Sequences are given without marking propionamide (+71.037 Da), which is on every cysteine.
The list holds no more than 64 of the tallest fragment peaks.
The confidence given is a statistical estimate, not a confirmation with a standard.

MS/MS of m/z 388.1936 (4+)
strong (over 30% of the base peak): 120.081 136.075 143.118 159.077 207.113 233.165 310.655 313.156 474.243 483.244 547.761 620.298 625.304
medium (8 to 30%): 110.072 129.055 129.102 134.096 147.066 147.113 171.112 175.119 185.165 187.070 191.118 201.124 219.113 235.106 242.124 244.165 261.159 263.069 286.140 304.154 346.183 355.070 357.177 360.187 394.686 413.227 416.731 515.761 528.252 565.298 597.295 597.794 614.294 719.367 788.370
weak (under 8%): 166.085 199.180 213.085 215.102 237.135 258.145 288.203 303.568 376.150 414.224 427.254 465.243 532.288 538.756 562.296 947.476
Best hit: AVDAVM[Oxidation]DLVHHGNR
Chance of being right: 99%
Mods: oxidation on M6; Precursor mass error: -0.9 ppm; Share of listed intensity explained: 41%; Bonds covered: 11 of 13; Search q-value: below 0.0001; Protein's organism: Bos taurus; Precursor neutral mass: 1548.745 Da; Order not shown by the fragments: A1-V2, G12-N13
Fragment ions: 143.118 is a2 | 620.298 is y5 | 474.243 is y8++ | 483.244 is y4 | 547.761 is y9++ | 310.655 is y5++ | 171.112 is b2 | 286.140 is b3 | 515.761 is y9-CH4SO++ | 175.119 is y1 | 110.072 is H immonium | 346.183 is y3 | 357.177 is b4 | 360.187 is y6++ | 719.367 is y6 | 416.731 is y7++ | 565.298 is y10-CH4SO++ | 242.124 is y4++ | 597.794 is y10++ isotope | 597.295 is y10++ | 258.145 is a3 | 538.756 is y9-H2O++ | 465.243 is y8-H2O++ | 947.476 is y8

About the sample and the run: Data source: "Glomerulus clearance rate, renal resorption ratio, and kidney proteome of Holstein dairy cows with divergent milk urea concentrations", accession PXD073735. Origin (species): Bos taurus. Digestion protease: trypsin. Measured on Q Exactive HF.